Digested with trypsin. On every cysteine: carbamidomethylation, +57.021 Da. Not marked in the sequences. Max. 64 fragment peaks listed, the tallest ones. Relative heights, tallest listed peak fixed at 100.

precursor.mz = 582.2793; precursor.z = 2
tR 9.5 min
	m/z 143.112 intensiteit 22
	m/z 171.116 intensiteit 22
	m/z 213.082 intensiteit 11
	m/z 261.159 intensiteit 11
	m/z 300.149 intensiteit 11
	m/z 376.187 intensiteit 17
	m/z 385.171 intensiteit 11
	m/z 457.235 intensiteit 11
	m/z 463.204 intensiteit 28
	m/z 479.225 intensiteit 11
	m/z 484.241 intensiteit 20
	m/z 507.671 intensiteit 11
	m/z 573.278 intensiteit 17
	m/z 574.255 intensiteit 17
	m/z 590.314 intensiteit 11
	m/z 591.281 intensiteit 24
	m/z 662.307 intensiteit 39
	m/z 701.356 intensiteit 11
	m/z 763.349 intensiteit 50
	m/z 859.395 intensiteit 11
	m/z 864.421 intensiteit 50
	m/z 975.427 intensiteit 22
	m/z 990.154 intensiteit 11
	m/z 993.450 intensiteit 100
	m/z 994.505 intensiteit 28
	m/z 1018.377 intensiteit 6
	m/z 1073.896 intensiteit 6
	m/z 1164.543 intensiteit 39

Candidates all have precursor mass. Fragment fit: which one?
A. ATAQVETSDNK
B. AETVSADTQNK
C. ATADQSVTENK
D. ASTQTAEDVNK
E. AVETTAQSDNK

Answer: E, AVETTAQSDNK.

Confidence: confident
Matched peaks: y9 (993.450); y7 (763.349); y8 (864.421); y6 (662.307); y4 (463.204); y5 (591.281); y9-H2O (975.427); b2 (171.116); a2 (143.112); b5-H2O (484.241); b6 (573.278); y3 (376.187); y5-NH3 (574.255); y2 (261.159); b3 (300.149); b7 (701.356)